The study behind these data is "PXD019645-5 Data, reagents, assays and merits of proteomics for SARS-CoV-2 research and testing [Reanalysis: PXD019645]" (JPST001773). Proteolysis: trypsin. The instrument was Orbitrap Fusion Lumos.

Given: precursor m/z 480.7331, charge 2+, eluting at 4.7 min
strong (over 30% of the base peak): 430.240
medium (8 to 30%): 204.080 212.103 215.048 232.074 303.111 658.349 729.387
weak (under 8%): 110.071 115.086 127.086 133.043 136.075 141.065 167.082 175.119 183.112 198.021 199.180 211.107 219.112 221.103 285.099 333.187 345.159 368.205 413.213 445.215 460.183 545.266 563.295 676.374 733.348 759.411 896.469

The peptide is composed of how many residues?
Number of residues: 9.

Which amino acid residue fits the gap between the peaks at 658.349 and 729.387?
The distance between the peaks is 71.038, which fits the residue mass of alanine (A), 71.037.

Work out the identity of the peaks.
175.12 y1 +R, 333.19 y3 +GT, 430.24 y4 +P, 545.27 y5 +D, 658.35 y6 +L, 729.39 y7 +A, 445.22 y8^2 +C(+57.02), 232.07 b2 +AC(+57.02), 303.11 b3 +A, 413.21 y4-NH3, 285.10 b3-H2O, 204.08 a2, 345.16 int. C(+57.02)AL, 460.18 int. C(+57.02)ALD, 133.04 imm. C(cam)

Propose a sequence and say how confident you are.
1. AC(+57.02)ALDPGTR	almost certain

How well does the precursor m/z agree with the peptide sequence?
Computed m/z 480.7320, giving +2.3 ppm error.